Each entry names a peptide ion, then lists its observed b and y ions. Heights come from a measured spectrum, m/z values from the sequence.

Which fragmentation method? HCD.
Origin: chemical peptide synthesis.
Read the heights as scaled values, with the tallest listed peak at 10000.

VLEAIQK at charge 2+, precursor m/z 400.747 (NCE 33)
147.113 <3601>(y1)  213.160 <3301>(b2)  275.171 <6401>(y2)  342.202 <400>(b3)
388.255 <2800>(y3)  413.239 <500>(b4)  459.293 <4099>(y4)  588.335 <10000>(y5)
701.419 <6099>(y6)

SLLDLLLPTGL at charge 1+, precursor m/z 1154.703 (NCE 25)
314.207 <200>(b3)  387.224 <4399>(y4)  429.234 <900>(b4)  500.308 <2900>(y5)
542.318 <3101>(b5)  613.392 <400>(y6)  655.403 <10000>(b6)  768.487 <7900>(b7)
1023.608 <600>(b10)

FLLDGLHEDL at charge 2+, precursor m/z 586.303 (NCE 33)
132.102 <500>(y1)  247.129 <300>(y2)  261.160 <8398>(b2)  374.244 <400>(b3)
376.171 <200>(y3)  456.227 <200>(y8++)  489.271 <100>(b4)  513.230 <8901>(y4)
626.314 <700>(y5)  683.336 <4399>(y6)  796.435 <200>(b7)  798.363 <5898>(y7)
911.447 <10000>(y8)  1024.531 <1700>(y9)  1040.505 <200>(b9)

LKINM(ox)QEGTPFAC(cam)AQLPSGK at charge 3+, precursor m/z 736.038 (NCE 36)
147.113 <500>(y1)  204.134 <1200>(y2)  242.186 <800>(b2)  291.166 <1300>(y3)
355.270 <300>(b3)  388.219 <10000>(y4)  469.313 <200>(b4)  501.303 <1801>(y5)
516.263 <300>(b9++)  564.790 <100>(b10++)  588.298 <700>(y11++)  616.349 <200>(b5)
629.362 <700>(y6)  700.399 <1500>(y7)  744.407 <300>(b6)  789.376 <300>(b14++)
860.429 <1801>(y8)  873.450 <300>(b7)  930.471 <400>(b8)  931.467 <2300>(y9)
1031.519 <1100>(b9)  1078.535 <800>(y10)  1175.588 <600>(y11)

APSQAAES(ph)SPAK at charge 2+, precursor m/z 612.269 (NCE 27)
147.113 <1400>(y1)  169.097 <3899>(b2)  256.129 <2000>(b3)  315.203 <3101>(y3)
384.188 <4399>(b4)  402.235 <3000>(y4)  455.225 <5000>(b5)  484.708 <500>(y9++)
526.262 <1400>(b6)  569.233 <1400>(y5)  576.750 <10000>(y11++)  655.305 <1100>(b7)
698.276 <800>(y6)  769.313 <4700>(y7)  840.350 <5498>(y8)  1055.441 <5801>(y10)
1077.425 <900>(b11)

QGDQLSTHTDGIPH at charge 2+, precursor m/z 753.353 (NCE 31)
156.077 <2700>(y1)  186.087 <100>(b2)  253.130 <10000>(y2)  301.114 <900>(b3)
423.235 <500>(y4)  429.173 <300>(b4)  538.262 <300>(y5)  542.257 <200>(b5)
570.749 <300>(b11++)  603.299 <200>(y11++)  639.310 <300>(y6)  660.813 <200>(y12++)
689.323 <200>(y13++)  776.369 <500>(y7)  877.416 <400>(y8)  964.448 <900>(y9)
1077.532 <400>(y10)  1083.470 <200>(b10)  1140.492 <600>(b11)  1205.591 <100>(y11)
1253.576 <1500>(b12)

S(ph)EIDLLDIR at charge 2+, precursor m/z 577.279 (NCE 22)
175.119 <1500>(y1)  288.203 <3401>(y2)  403.230 <3000>(y3)  410.132 <2600>(b3)
429.258 <1600>(y7++)  516.314 <5098>(y4)  525.159 <700>(b4)  629.398 <3101>(y5)
638.243 <1000>(b5)  744.425 <10000>(y6)  857.509 <2200>(y7)